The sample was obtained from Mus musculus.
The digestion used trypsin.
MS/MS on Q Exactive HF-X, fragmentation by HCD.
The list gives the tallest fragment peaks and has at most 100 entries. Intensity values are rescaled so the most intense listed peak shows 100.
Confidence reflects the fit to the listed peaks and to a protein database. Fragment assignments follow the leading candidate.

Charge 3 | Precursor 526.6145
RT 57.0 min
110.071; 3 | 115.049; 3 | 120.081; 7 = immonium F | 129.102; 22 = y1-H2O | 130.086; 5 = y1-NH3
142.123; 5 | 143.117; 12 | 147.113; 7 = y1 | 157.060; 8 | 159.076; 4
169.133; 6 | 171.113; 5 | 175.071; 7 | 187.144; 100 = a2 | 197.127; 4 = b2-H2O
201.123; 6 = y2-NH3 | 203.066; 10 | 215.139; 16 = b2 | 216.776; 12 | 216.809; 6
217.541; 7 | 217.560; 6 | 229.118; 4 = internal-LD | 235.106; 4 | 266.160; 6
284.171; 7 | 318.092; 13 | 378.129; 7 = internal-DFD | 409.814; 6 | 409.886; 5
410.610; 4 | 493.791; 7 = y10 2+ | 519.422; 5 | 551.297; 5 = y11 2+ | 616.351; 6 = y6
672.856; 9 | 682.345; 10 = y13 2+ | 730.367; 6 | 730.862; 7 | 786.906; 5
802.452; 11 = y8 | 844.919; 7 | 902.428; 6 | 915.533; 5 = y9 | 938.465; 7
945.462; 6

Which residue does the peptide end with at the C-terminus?
Lysine, written K.

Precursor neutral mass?
1576.822 Da, which is the difference m/z − 1.00728 multiplied by 3.

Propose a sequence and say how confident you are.
TLDFDALSVGQRGAK (prob. 0.99)

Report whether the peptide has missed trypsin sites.
Number missed: 1, directly after R12.

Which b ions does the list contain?
b2.

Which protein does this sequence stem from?
Dihydropyrimidinase-like 3 (Dpysl3, E9PWE8), residues 49 to 63.

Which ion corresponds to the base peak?
Peak m/z 187.144 -> a2: the first 2 residues (TL), charge 1+, minus CO.